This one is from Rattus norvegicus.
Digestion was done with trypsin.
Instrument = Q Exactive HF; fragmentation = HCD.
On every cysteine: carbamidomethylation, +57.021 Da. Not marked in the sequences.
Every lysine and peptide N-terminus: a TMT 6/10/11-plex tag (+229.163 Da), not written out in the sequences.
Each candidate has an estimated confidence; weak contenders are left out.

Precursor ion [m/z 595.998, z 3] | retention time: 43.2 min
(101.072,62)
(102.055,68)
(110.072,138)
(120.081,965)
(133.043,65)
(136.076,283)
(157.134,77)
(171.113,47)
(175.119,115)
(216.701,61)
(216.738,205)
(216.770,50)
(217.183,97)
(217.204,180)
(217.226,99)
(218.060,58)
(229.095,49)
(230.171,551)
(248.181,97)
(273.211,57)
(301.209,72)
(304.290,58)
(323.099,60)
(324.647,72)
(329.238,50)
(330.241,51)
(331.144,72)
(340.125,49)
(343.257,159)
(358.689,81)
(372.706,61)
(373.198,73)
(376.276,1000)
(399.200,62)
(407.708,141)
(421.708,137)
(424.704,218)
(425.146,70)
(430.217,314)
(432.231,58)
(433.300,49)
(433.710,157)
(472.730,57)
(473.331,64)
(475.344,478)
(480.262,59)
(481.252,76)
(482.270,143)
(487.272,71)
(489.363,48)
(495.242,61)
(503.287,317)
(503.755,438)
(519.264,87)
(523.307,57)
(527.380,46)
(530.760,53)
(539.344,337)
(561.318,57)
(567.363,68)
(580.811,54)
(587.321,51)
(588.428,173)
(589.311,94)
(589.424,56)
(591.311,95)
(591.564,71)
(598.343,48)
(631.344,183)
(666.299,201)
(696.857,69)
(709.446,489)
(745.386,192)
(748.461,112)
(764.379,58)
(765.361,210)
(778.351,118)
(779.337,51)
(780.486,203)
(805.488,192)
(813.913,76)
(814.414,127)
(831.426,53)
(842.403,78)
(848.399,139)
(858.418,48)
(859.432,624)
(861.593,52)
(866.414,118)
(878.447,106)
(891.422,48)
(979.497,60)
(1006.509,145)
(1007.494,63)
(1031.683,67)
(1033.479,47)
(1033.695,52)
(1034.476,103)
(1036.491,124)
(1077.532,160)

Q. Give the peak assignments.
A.
376.276 → y1 +K
539.344 → y2 +Y
709.446 → y4 +LG
780.486 → y5 +A
343.257 → b1 +L
503.287 → b2 +C
631.344 → b3 +Q
745.386 → b4 +N
859.432 → b5 +N
1006.509 → b6 +F
1077.532 → b7 +A
842.403 → b5-NH3
101.072 → immonium Q
120.081 → immonium F
133.043 → immonium C(cam)
136.076 → immonium Y
230.171 → intact tag

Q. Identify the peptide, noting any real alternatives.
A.
* LCQNNFALGYK [confident]

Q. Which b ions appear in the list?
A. b1, b2, b3, b4, b5, b6 and b7.